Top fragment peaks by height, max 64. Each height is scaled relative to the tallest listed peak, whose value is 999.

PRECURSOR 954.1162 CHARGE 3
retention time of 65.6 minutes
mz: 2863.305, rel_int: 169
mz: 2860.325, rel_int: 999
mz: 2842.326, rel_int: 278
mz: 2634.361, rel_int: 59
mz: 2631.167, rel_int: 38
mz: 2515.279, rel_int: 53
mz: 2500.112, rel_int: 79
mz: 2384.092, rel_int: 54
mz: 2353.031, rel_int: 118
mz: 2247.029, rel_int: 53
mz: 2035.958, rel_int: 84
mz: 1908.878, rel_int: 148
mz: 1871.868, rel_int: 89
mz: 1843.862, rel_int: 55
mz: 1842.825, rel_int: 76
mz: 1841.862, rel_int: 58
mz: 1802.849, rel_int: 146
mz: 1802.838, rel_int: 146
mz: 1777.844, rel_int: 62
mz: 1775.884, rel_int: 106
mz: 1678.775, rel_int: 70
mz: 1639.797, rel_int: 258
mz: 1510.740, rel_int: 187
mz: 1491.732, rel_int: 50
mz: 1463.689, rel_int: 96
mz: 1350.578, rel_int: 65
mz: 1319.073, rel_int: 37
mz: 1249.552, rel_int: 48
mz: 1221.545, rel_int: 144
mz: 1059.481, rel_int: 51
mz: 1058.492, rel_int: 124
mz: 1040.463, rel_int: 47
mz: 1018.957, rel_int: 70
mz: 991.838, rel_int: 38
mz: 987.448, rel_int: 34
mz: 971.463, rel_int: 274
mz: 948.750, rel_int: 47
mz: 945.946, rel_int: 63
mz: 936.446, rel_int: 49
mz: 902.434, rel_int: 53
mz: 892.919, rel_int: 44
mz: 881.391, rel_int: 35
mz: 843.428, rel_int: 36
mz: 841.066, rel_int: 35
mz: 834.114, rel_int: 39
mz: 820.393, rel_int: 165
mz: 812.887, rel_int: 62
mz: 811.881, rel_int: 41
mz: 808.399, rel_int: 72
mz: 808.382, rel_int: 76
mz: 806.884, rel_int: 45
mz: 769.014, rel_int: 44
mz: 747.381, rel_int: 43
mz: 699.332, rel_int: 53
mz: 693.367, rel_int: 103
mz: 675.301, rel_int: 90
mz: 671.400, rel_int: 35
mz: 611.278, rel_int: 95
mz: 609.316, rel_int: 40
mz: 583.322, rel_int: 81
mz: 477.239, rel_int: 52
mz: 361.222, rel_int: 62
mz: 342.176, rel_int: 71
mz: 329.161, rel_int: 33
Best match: SFKNPNSIMYSGALEYSYDNAFSVR [99%]
Molecular formula: C128H186N32O41S
Calculated mass: 2859.3174 Da
Error: +3.3 ppm
Matched intensity: 59%
Backbone bonds with an ion: 13 of 24
Source protein: Type IX secretion system protein PorV domain-containing protein (D1631_08170, A0A3M7LDE2)
Position in protein: 298-322
Species: Chryseobacterium nematophagum
Precursor neutral mass: 2859.327 Da
Residues the ladder does not order: S1-K3, P5-M9, S11-A13, N20-A21, S23-R25
Assignments: {"y3": 361.222, "b4": 477.239, "y10^2": 611.278, "y6": 693.367, "b13^2": 699.332, "y7": 808.399, "b15-NH3^2": 811.881, "b15^2": 820.393, "b16-H2O^2": 892.919, "b17-H2O^2": 936.446, "y8": 971.463, "y9-H2O": 1040.463, "y9": 1058.492, "y10": 1221.545, "y22^2": 1249.552, "y11": 1350.578, "y12": 1463.689, "b14": 1510.740, "b15": 1639.797, "y15": 1678.775, "b16": 1802.838, "y16": 1841.862, "b17-H2O": 1871.868, "b21": 2353.031, "y21": 2384.092, "b22": 2500.112, "parent": 2860.325}

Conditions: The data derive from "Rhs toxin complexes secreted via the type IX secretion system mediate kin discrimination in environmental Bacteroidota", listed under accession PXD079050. Sample species: Chryseobacterium nematophagum. Sample conditions: material: culture supernatant (secreted proteins); genotype: wild type; time: overnight culture; extract: TCA precipitation. Proteolysis was carried out with trypsin. Spectra from timsTOF HT.